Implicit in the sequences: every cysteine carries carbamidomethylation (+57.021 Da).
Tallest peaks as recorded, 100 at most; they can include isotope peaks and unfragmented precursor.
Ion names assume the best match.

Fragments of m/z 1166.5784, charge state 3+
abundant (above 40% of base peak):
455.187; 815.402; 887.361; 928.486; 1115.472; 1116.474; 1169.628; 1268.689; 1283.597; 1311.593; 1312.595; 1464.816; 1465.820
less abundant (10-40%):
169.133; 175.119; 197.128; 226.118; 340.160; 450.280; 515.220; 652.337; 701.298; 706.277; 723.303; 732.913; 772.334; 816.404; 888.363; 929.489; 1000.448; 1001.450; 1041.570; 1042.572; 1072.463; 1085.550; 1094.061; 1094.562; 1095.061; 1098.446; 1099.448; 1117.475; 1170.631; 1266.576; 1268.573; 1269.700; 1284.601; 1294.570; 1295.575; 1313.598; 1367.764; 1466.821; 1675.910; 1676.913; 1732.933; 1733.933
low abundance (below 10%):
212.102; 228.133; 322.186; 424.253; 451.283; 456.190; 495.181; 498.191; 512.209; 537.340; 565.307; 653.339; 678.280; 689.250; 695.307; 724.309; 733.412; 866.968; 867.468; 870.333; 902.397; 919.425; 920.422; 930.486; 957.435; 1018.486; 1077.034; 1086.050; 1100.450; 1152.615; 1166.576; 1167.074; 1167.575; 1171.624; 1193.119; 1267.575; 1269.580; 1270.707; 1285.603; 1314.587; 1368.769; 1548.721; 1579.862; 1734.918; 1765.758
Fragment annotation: 1115.472 b9; 1311.593 b11; 1464.816 y12; 1116.474 b9 13C; 1312.595 b11 13C; 887.361 b7; 1465.820 y12 13C; 1169.628 y9; 1268.689 y10; 928.486 y7; 455.187 internal PQND; 815.402 y6; 1283.597 a11; 1094.562 y19++ 13C; 1269.700 y10 13C; 450.280 y3; 1041.570 y8; 1284.601 a11 13C; 1170.631 y9 13C; 1098.446 b9-NH3; 1294.570 b11-NH3; 1313.598 b11 13C2; 1094.061 y19++; 929.489 y7 13C; 732.913 y12++; 1000.448 b8; 888.363 b7 13C; 1733.933 y15 13C; 652.337 y5; 816.404 y6 13C; 1732.933 y15; 515.220 b4; 1095.061 y19++ 13C2; 169.133 internal PV-CO; 226.118 internal PQ; 1042.572 y8 13C; 1466.821 y12 13C2; 1117.475 b9 13C2; 175.119 y1; 197.128 internal PV; 1295.575 b11-NH3 13C; 340.160 internal PQN; 772.334 b6; 1099.448 b9-NH3 13C; 1367.764 y11; 1675.910 y14; 1085.550 y19-NH3++; 1001.450 b8 13C; 1676.913 y14 13C; 701.298 b5; 1166.576 precursor+++; 212.102 internal PN; 424.253 internal PVVQ; 1270.707 y10 13C2; 1368.769 y11 13C; 1285.603 a11 13C2; 733.412 y12++ 13C; 565.307 y4; 512.209 internal PQNDG; 537.340 internal PVVQI; 1086.050 y19-NH3++ 13C; 498.191 b4-NH3; 866.968 y15++; 322.186 y2; 451.283 y3 13C; 653.339 y5 13C; 1171.624 y9 13C2; 456.190 internal PQND 13C; 228.133 internal VQ; 1765.758 b15; 930.486 y7 13C2; 870.333 b7-NH3; 1100.450 b9-NH3 13C2; 867.468 y15++ 13C
Sequence: [+43.0058]-DRAEWADIDPVPQNDGPNPVVQIIYSDKFR
Estimated confidence: firm, 99%
Alternative assignments: none
Calculated monoisotopic mass: 3496.7011 Da
Intensity explained: 87%
Protein: Protein farnesyltransferase/geranylgeranyltransferase type-1 subunit alpha (FNTA, P49354)
Protein positions: 68-97
Protein's organism: Homo sapiens
Observed mass: 3496.713 Da

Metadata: Source species: Homo sapiens. Recorded for this sample: clinical group: histologically normal; time: fetal; material: testis; extract: basic reversed-phase peptide fractionation; method: basic reversed-phase fractionation, LTQ Orbitrap Elite; fraction: 28. Proteins were proteolysed with trypsin. How were the ions fragmented? By HCD.